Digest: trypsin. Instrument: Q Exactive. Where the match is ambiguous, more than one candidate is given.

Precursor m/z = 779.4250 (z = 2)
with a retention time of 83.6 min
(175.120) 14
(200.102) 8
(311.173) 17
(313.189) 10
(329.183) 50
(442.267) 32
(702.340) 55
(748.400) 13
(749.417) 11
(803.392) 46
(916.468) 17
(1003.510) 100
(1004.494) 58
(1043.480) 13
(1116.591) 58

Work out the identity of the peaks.
175.120: y1
702.340: y6
803.392: y7
916.468: y8
1003.510: y9
1116.591: y10
329.183: b3
442.267: b4
311.173: b3-H2O

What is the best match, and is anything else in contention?
LSQLLSLTPAETER (very high, 99%)

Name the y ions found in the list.
y1, y6, y7, y8, y9 and y10.

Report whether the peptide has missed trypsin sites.
The peptide contains none.

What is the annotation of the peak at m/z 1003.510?
The ion observed at m/z 1003.510 is y9. It represents the last 9 residues (SLTPAETER), charge 1+.

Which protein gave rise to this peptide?
26S proteasome regulatory subunit rpn5 (RPN5, B5YLI9, Thalassiosira pseudonana), residues 356 to 369.